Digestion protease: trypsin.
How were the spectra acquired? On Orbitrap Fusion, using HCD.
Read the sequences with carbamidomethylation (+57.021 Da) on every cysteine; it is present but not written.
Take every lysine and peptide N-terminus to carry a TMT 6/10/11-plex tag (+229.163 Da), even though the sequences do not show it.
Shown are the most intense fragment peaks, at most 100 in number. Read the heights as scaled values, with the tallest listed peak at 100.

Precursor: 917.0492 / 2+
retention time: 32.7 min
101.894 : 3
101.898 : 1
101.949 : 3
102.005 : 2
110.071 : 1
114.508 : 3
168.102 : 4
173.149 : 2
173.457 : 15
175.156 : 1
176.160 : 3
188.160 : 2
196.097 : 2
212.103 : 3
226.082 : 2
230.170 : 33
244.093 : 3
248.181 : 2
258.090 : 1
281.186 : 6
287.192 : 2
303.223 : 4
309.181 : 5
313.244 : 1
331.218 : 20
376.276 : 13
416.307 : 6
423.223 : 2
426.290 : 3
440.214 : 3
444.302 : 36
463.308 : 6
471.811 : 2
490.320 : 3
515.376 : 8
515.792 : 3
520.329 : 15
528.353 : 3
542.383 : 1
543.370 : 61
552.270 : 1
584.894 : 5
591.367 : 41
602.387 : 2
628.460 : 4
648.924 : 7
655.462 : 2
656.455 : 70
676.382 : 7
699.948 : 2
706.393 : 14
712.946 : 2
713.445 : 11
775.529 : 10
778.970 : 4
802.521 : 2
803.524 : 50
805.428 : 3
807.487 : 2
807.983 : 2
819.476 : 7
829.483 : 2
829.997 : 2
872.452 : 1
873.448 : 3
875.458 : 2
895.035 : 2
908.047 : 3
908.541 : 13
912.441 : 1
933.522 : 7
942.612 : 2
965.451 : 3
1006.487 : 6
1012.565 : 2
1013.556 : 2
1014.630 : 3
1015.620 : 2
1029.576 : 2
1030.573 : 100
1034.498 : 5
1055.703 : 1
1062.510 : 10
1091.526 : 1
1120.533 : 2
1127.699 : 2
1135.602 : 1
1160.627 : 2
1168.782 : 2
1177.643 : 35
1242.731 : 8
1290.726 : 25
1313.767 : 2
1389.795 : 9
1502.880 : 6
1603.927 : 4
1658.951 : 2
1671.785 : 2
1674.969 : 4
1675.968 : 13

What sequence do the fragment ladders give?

The precursor, m/z 917.0492 with charge state 2+, has neutral mass 1832.084 Da.

The y ladder begins at 19.018 (water plus a proton) and is read from the C-terminus:
y1 376.276: +357.258 = K(+229.16)
y2 463.308: +87.032 = S
y3 520.329: +57.021 = G
y4 591.367: +71.038 = A
y5 706.393: +115.026 = D
y6 819.476: +113.083 = L/I
y7 933.522: +114.046 = N
y8 1030.573: +97.051 = P
y9 1177.643: +147.070 = F
y10 1290.726: +113.083 = L/I
y11 1389.795: +99.069 = V
y12 1502.880: +113.085 = L/I
From the last y ion to the intact peptide (MH+): 330.21 = T with the terminal +229.16

Here is the b series, read from the N-terminus and starting from a proton (1.007):
b1 331.218: +330.211 = T with the terminal +229.16
b2 444.302: +113.084 = L/I
b3 543.370: +99.068 = V
b4 656.455: +113.085 = L/I
b5 803.524: +147.069 = F
b ion 1127.699: +324.175 = a gap that this step does not resolve
b ion 1242.731: +115.032 = D
b ion 1313.767: +71.036 = A
From the last b ion to the whole peptide (MH+, less water): 501.31 = a gap that this step does not resolve

The spectrum is assigned to TLVLFPNIDAGSK, calculated mass 1832.081 Da. These steps cannot tell L from I.

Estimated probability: 99%
What each peak is: [(1030.573, "y8"), (656.455, "b4"), (543.370, "b3"), (803.524, "b5"), (591.367, "y4"), (444.302, "b2"), (1177.643, "y9"), (230.170, "whole tag"), (1290.726, "y10"), (331.218, "b1"), (520.329, "y3"), (706.393, "y5"), (908.541, "prec-NH3++"), (376.276, "y1"), (775.529, "a5"), (1389.795, "y11"), (515.376, "a3"), (1242.731, "b9"), (819.476, "y6"), (933.522, "y7"), (1502.880, "y12"), (463.308, "y2"), (416.307, "a2"), (303.223, "a1"), (628.460, "a4"), (908.047, "prec-H2O++"), (426.290, "b2-H2O"), (440.214, "internal PNID"), (244.093, "internal DAG"), (212.103, "internal PN"), (515.792, "y8++"), (1013.556, "y8-NH3"), (1127.699, "b8"), (1012.565, "y8-H2O"), (1313.767, "b10")]